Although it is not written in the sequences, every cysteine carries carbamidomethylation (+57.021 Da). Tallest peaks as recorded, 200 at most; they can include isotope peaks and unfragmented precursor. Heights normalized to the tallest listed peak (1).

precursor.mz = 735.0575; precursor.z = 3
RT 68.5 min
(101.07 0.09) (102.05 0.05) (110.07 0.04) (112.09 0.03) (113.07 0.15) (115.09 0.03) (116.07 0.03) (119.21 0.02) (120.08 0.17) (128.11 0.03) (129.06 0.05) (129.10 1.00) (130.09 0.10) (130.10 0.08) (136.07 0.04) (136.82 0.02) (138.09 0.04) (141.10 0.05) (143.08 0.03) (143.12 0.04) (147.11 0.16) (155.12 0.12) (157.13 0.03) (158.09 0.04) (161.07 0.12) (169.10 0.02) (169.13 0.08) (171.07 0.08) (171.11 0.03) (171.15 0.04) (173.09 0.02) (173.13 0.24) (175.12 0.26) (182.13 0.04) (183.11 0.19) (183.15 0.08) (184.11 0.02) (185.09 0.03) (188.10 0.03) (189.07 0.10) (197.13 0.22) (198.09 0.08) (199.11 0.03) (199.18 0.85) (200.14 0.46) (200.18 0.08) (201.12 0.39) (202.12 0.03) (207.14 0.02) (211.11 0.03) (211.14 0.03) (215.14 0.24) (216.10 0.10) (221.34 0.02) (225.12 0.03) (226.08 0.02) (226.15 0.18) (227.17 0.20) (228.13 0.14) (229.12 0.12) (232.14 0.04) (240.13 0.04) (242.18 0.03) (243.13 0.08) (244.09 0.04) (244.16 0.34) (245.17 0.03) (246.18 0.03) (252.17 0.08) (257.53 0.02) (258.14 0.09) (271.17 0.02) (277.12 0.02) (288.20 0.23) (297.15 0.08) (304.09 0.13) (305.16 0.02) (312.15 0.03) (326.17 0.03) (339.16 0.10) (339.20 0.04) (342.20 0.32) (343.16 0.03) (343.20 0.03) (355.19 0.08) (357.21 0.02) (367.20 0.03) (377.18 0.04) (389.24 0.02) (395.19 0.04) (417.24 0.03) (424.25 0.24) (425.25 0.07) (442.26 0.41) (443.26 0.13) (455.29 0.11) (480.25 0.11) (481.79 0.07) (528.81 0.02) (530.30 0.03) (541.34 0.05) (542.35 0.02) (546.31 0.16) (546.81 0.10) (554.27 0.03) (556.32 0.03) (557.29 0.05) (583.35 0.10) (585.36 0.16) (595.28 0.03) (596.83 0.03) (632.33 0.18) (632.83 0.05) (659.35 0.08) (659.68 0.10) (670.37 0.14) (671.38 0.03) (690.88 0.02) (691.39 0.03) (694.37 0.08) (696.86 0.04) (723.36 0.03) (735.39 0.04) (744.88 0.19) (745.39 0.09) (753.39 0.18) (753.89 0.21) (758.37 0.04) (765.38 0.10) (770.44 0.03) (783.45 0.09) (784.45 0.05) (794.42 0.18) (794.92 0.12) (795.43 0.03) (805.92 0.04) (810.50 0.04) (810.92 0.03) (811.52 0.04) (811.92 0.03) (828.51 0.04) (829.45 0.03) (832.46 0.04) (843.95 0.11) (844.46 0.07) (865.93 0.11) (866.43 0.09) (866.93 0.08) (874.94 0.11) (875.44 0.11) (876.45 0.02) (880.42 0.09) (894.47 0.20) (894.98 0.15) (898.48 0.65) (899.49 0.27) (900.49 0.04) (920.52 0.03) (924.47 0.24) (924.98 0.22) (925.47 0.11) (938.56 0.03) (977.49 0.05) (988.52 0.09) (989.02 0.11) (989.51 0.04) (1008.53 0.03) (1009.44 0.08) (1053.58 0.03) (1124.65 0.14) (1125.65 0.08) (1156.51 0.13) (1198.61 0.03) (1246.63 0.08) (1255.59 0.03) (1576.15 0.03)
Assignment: NLKVQDLEGDELLYRELR, confident, 99%
Formula: C96H159N27O32
Calculated mass: 2202.1644 Da
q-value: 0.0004
Protein's organism: Streptomyces coelicolor
Peak annotations: imm(Q) = 101.07; imm(E) = 102.05; imm(R-NH3) = 112.09; imm(Y) = 136.07; y1-NH3 = 158.09; y1 = 175.12; a2 = 200.14; b2-NH3 = 211.11; b2 = 228.13; y2-NH3 = 271.17; y2 = 288.20; b3-NH3 = 339.20; int(VQD) = 343.16; y3 = 417.24; y6^2 = 425.25; b4 = 455.29; y7^2 = 481.79; y8^2 = 546.31; y8^2 iso1 = 546.81; y4-NH3 = 556.32; b5 = 583.35; y10^2 = 632.33; y10^2 iso1 = 632.83; y16^3 = 659.35; y16^3 iso1 = 659.68; y11^2 = 696.86; y12-NH3^2 = 744.88; y12-NH3^2 iso1 = 745.39; y12^2 = 753.39; y12^2 iso1 = 753.89; b7-NH3 = 794.42; b7-NH3 iso1 = 795.43; y13^2 = 810.92; y6-NH3 = 832.46; y14-H2O^2 = 865.93; y14-H2O^2 iso1 = 866.43; y14-H2O^2 iso2 = 866.93; y14^2 = 874.94; y14^2 iso1 = 875.44; y15^2 = 924.47; y15^2 iso1 = 924.98; y15^2 iso2 = 925.47; y16^2 = 988.52; y16^2 iso1 = 989.02; y16^2 iso2 = 989.51; y10-NH3 = 1246.63

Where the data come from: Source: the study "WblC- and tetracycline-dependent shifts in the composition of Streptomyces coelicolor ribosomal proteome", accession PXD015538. Sample origin: Streptomyces coelicolor A3(2). Sample details: strain: A3(2); material: 70S ribosome fraction; genotype: wblC deletion mutant; treatment: tetracycline; dose: 0.25 µg/ml; time: 2 h. Cleavage enzyme: trypsin. Note that the data were acquired on Q Exactive with HCD fragmentation.